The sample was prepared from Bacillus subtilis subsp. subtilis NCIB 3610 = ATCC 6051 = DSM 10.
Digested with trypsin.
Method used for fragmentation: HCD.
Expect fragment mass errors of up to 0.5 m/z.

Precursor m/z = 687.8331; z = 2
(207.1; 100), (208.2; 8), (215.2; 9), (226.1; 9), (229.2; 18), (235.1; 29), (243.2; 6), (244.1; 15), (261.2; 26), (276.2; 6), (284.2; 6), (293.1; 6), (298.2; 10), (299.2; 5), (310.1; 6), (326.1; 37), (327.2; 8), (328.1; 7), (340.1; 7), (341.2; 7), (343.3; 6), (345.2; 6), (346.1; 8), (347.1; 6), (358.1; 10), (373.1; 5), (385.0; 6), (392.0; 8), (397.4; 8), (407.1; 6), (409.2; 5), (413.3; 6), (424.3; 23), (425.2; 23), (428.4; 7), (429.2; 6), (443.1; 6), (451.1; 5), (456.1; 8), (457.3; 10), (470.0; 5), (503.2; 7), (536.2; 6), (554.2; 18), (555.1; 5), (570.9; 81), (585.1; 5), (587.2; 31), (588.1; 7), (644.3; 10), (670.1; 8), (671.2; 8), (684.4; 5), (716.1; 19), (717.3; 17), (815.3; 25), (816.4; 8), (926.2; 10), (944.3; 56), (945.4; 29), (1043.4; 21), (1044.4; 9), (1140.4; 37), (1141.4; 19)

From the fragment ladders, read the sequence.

Precursor m/z 687.8331 at 2+ works out to 1373.652 Da neutral mass.

y fragments, read from the C-terminus, starting with one water and one proton (19.018):
y2 261.2: +242.2 = a gap that fits E + L/I, or K/Q + N (order open)
y3 424.3: +163.1 = Y
y4 587.2: +162.9 = Y
y5 716.1: +128.9 = E
y6 815.3: +99.2 = V
y7 944.3: +129.0 = E
y8 1043.4: +99.1 = V
y9 1140.4: +97.0 = P
Delta mass, final y ion to intact peptide (MH+): 234.3 = a gap that fits A + Y, or F + S, or H + P, or M(+15.99) + S (order open)

Combined: {234.3}PVEVEYY{242.2}. These steps give only the mass of each gap.

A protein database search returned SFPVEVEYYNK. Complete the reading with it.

234.3 = SF (calculated 234.100)
242.2 = NK (calculated 242.138)
The peptide's calculated mass is 1373.650 Da.

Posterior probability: 0.99
Peak labels:
  207.1 a2+
  235.1 b2+
  244.1 y2-NH3+
  261.2 y2+
  407.1 y3-NH3+
  413.3 b4-H2O+
  424.3 y3+
  570.9 y9++
  587.2 y4+
  588.1 y4+ 13C
  644.3 y10++
  716.1 y5+
  815.3 y6+
  816.4 y6+ 13C
  926.2 y7-H2O+
  944.3 y7+
  945.4 y7+ 13C
  1043.4 y8+
  1044.4 y8+ 13C
  1140.4 y9+
  1141.4 y9+ 13C